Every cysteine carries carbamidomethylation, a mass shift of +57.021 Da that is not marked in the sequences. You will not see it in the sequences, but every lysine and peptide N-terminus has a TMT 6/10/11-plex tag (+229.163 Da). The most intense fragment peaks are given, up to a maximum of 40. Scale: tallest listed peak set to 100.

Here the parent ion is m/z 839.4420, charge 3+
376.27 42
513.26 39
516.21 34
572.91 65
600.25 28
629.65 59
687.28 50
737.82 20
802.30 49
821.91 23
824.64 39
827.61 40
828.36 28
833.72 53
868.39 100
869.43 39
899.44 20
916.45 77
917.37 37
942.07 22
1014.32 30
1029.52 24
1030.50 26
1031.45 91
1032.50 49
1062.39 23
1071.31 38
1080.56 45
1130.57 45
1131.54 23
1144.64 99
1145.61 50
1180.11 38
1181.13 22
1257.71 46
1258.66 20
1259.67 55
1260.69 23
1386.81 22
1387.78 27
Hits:
  AGYAFEYLIETLNDSSHK: 0.99
Modifications: only the fixed ones
Formula: C109[13C]8H176N24[15N]2O35
Precursor error: +1.6 ppm
Cleavages seen: 12 of 17
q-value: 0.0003
Protein's organism: Homo sapiens
Assigned peaks:
376.27 42 y1
513.26 39 y2
516.21 34 ?
572.91 65 ?
600.25 28 y3
629.65 59 b9^2+
687.28 50 y4
737.82 20 ?
802.30 49 y5
821.91 23 ?
824.64 39 ?
827.61 40 ?
828.36 28 ?
833.72 53 p-H2O^3+
868.39 100 b6
869.43 39 b6 isotope
899.44 20 y6-NH3
916.45 77 y6
917.37 37 y6 isotope
942.07 22 ?
1014.32 30 ?
1029.52 24 y7
1030.50 26 ?
1031.45 91 b7
1032.50 49 b7 isotope
1062.39 23 b17-H2O^2+ or b17-NH3^2+
1071.31 38 b17^2+
1080.56 45 ?
1130.57 45 y8
1131.54 23 y8 isotope
1144.64 99 b8
1145.61 50 b8 isotope
1180.11 38 ?
1181.13 22 ?
1257.71 46 b9
1258.66 20 b9 isotope
1259.67 55 y9
1260.69 23 y9 isotope
1386.81 22 b10
1387.78 27 ?

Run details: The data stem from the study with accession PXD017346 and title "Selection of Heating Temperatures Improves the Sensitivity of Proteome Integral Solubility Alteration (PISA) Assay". Taxonomy: Homo sapiens. The sample: material: cell line lysate. Peptides were generated by digestion with trypsin. Note that the data were acquired on Orbitrap Fusion with CID fragmentation. Fragments were measured at unit resolution, so match them within 0.5 m/z.